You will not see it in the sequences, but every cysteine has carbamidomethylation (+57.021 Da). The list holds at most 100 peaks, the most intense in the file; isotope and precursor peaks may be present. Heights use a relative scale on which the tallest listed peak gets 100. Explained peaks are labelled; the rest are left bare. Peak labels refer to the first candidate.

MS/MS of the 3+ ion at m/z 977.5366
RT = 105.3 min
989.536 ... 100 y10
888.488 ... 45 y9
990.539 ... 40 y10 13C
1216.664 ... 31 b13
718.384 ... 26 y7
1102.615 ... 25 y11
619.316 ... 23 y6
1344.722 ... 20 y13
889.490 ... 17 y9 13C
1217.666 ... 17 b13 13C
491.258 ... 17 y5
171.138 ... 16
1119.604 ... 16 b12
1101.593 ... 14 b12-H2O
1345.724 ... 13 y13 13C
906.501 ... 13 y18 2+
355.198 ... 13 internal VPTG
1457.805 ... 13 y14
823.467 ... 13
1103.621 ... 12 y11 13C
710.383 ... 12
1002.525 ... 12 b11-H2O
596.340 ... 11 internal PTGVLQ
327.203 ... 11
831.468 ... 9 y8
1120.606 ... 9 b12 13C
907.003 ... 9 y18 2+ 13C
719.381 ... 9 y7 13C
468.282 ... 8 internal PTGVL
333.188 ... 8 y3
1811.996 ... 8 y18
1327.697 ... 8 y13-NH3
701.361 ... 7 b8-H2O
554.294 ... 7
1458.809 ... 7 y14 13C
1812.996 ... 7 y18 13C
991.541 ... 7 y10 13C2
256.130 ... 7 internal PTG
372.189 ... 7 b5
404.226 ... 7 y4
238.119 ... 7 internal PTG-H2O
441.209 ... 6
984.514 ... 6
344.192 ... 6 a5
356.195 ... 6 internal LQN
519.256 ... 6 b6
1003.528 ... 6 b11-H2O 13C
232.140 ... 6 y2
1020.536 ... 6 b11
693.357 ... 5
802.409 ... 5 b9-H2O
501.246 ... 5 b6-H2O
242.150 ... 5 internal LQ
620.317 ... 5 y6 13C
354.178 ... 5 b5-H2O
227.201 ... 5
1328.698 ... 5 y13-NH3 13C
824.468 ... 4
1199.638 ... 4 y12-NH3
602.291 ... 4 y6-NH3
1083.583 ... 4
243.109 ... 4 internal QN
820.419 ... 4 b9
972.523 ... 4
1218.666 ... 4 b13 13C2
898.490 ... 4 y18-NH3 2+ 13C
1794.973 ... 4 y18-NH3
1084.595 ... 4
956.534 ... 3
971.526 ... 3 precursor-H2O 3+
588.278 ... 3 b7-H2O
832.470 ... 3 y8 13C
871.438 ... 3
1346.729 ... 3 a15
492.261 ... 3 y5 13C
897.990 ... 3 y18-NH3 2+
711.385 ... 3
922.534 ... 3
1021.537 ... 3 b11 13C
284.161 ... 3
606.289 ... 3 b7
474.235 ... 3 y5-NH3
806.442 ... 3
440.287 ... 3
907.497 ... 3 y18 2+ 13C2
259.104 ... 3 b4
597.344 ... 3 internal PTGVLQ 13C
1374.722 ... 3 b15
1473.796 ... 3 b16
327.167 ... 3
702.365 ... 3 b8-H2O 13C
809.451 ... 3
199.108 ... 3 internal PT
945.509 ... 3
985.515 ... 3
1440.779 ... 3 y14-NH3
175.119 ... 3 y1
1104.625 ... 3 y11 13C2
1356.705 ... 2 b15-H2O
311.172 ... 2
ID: SGGGLFSLTSLVPTGVLQNITGIVQSATGR, probability 0.99
Theoretical neutral mass: 2929.5873 Da
Matched intensity: 85%
Bonds covered: 22 of 29
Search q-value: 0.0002
Taxon: Drosophila melanogaster
Observed mass: 2929.588 Da
Residues whose order the peaks leave open: S1-G4, L8-T9, S10-L11, T14-G15, Q18-N19

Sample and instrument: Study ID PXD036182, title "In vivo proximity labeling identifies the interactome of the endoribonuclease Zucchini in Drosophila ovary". Taxonomy: Drosophila melanogaster. Conditions of this sample: material: ovary; extract: streptavidin-enriched biotinylated peptides. Digested with trypsin. The peptide ions were fragmented by HCD; the mass spectrometer was Orbitrap Eclipse.